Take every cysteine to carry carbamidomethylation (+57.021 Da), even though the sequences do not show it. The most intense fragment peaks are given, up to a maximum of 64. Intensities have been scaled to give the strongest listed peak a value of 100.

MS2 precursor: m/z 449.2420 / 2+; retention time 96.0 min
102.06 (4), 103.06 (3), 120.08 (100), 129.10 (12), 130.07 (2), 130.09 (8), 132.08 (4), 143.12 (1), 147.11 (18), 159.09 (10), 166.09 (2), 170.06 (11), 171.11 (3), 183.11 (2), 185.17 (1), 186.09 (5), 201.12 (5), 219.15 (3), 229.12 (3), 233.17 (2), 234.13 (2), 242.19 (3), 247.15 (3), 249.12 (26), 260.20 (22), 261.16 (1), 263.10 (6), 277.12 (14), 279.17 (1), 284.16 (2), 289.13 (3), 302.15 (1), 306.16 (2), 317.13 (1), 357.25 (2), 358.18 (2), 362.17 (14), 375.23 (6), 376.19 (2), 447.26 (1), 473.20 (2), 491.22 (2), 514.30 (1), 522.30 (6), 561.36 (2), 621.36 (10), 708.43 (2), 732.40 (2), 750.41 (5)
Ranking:
  FEVFDIK | 99%
Modifications: none; Elemental formula: C44H64N8O12; Error: +5.7 ppm; Share of listed intensity explained: 80%; Bond coverage: 6 of 6; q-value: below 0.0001; Precursor neutral mass: 896.469 Da; Stretches of unproven order: none
Fragment assignments:
ion	m/z
y1	147.11
y2	260.20
y3	375.23
y4	522.30
y5	621.36
y6	750.41
b2	277.12
b3	376.19
y1-18	129.10
y1-17	130.09
y2-18	242.19
y6-18	732.40
b3-18	358.18
a2	249.12
int EV-28	201.12
int VF-28	219.15
int EV	229.12
int VF	247.15
int FD	263.10
int VFD	362.17
int EVFD	491.22
immonium E	102.06
immonium F	120.08

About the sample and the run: Species of origin: Candida albicans. Sample details: material: isolated mitochondria; extract: FASP trypsin digest. Digestion of the proteins employed trypsin. Spectra were recorded on LTQ Orbitrap Elite using HCD fragmentation.